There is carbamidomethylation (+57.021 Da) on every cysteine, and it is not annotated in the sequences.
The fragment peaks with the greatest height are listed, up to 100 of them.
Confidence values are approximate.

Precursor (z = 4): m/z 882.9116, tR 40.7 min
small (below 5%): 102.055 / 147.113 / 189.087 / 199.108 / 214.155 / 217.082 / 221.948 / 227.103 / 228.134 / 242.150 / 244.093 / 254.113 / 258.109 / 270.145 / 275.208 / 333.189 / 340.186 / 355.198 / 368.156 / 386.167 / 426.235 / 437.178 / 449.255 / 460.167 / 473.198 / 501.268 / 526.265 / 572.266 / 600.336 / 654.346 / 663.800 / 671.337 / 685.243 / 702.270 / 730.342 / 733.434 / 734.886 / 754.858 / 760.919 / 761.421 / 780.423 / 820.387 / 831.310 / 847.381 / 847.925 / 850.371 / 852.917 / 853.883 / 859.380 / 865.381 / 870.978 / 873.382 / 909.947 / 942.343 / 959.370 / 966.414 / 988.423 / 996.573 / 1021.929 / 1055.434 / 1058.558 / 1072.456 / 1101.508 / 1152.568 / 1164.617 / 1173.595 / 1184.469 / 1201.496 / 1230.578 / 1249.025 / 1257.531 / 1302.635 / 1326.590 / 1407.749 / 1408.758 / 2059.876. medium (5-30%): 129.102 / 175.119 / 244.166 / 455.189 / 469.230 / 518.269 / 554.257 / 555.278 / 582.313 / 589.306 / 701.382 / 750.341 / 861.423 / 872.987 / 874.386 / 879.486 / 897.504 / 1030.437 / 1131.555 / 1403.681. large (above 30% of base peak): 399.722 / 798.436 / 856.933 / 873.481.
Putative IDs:
1) SENENQEQIEESKEQQEPSSGGSVVPTVQEPK via the M+1 peak - highly likely, 90%
Elemental formula: C144H231N41O62
Monoisotopic mass: 3526.6183 Da
Protein: Protein disulfide-isomerase TMX3 (TMX3, Q96JJ7)
Taxon: Homo sapiens
Precursor neutral mass: 3527.617 Da (M+1 peak)
Matched peaks:
- y1, 147.113
- y2, 244.166
- y4, 501.268
- y5, 600.336
- y6, 701.382
- y7, 798.436
- y7++, 399.722
- y8, 897.504
- y8++, 449.255
- y9, 996.573
- y15++, 734.886
- b2, 217.082
- b4, 460.167
- b6, 702.270
- b7, 831.310
- b8, 959.370
- b9, 1072.456
- b10, 1201.496
- b17, 2059.876
- b17++, 1030.437
- y1-H2O, 129.102
- y3-H2O, 355.198
- y7-H2O, 780.423
- y8-H2O, 879.486
- b6-NH3, 685.243
- b8-NH3, 942.343
- b9-NH3, 1055.434
- b10-NH3, 1184.469
- b17-NH3++, 1021.929
- b23-H2O++, 1257.531
- a2, 189.087
- int. PT, 199.108
- int. QI-CO, 214.155
- int. EP, 227.103
- int. VQ, 228.134
- int. QI, 242.150
- int. EN, 244.093
- int. QE, 258.109
- int. QEQ-H2O, 368.156
- int. QEQ, 386.167
- int. PTVQ, 426.235
- int. PSSGGS, 473.198
- int. PTVQE, 555.278
- imm E, 102.055

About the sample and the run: Species sampled: Homo sapiens. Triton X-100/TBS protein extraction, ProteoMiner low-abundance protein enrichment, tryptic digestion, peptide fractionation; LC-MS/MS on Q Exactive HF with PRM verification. Experimental condition: material: bladder tissue; method: LC-MS/MS, Q Exactive HF. Peptides were produced with trypsin as the protease. Fragmentation type: HCD.